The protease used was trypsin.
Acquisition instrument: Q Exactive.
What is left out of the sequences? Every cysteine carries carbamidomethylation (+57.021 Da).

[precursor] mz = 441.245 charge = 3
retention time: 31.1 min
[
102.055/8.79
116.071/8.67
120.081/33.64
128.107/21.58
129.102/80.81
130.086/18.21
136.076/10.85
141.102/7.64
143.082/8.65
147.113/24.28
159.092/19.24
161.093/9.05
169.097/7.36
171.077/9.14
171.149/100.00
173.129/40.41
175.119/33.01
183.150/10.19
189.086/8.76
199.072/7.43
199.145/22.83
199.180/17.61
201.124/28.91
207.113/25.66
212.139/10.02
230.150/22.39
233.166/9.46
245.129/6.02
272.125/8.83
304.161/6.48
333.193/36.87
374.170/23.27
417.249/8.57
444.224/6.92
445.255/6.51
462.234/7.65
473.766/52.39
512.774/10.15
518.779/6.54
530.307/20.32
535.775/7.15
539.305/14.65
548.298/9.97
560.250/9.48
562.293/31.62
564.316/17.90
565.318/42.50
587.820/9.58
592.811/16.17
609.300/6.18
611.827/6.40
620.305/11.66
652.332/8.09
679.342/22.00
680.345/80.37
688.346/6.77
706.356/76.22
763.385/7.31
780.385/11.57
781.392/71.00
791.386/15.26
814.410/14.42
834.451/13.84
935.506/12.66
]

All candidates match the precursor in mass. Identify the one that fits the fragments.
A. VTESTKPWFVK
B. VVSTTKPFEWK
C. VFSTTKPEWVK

The answer is B. Matched fragment ions of the b and y series: 3 for A, 11 for B and 2 for C.

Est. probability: 99%
Explained peaks:
171.15 → a2
129.10 → y1-18
706.36 → y5
333.19 → y2
120.08 → Imm-F
562.29 → y9^2
147.11 → y1
374.17 → int. PFE
199.15 → b2
159.09 → Imm-W
130.09 → y1-17
834.45 → y6
935.51 → y7
560.25 → int. PFEW
102.06 → Imm-E
462.23 → y3
444.22 → y3-18
688.35 → y5-18
518.78 → y8^2
611.83 → y10^2
609.30 → y4